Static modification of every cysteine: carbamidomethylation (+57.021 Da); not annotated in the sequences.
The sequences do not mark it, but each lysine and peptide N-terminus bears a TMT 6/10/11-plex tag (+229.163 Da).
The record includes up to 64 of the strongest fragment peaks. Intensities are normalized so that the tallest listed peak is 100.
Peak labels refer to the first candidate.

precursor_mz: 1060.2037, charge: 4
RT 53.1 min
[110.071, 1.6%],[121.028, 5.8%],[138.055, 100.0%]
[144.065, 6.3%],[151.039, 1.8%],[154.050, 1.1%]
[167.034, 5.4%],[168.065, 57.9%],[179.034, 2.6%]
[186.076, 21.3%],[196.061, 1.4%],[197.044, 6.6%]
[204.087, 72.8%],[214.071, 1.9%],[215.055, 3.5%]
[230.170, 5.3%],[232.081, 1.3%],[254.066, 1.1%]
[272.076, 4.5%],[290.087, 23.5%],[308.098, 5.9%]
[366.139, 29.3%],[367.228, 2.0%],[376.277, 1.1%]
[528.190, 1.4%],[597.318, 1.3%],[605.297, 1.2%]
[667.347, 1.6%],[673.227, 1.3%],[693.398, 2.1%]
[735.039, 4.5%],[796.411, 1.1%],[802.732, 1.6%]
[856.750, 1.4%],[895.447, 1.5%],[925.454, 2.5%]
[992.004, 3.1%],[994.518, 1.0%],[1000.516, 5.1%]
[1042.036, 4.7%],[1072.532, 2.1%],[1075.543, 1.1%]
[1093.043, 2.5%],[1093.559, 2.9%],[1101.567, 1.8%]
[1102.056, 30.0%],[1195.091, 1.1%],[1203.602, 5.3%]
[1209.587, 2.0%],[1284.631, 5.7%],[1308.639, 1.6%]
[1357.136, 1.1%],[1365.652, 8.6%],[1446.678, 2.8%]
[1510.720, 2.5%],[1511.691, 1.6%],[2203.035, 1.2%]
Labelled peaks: imm(H) at 110.071; oxonium HexNAc fragment at 138.055; oxonium HexNAc fragment at 144.065; oxonium HexNAc-2H2O at 168.065; oxonium HexNAc-H2O at 186.076; oxonium HexNAc at 204.087; whole tag at 230.170; oxonium NeuGc-H2O at 290.087; oxonium NeuGc at 308.098; oxonium HexHexNAc at 366.139; b1 at 367.228; y1 at 376.277; oxonium Hex2HexNAc at 528.190; b3 at 597.318; b8²⁺ at 605.297; Y0³⁺ at 667.347; Y1³⁺ at 735.039; b5 at 796.411; Y2³⁺ at 802.732; Y3³⁺ at 856.750; b6 at 925.454; Y0²⁺ at 1000.516; b7 at 1072.532; Y1²⁺ at 1102.056; Y2²⁺ at 1203.602; b8 at 1209.587; Y3²⁺ at 1284.631; b9 at 1308.639; Y4²⁺ at 1365.652; Y5²⁺ at 1446.678; b11 at 1510.720
Match: HTEQAEFHVSDN(HexNAc4Hex5NeuGc2)K via the M+1 peak [0.90]
Modifications: an N-glycan of composition HexNAc4Hex5NeuGc2 on N12; Monoisotopic mass: 4235.7788 Da; Bond coverage: 9 of 12; Measured neutral mass: 4236.786 Da (M+1 peak)

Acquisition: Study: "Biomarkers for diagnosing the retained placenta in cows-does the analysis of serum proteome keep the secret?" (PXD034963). The sample was prepared from Bos taurus. The study asked whether the serum proteome of dairy cows reveals biomarkers of retained placenta. Serum collected 12-24 h after calving from 9 cows with retained placenta and 6 with physiologic puerperium was compared by TMT-labelled LC-MS/MS, with each run holding five samples plus a pooled internal standard. For digestion, trypsin was used. Spectrometer: Q Exactive.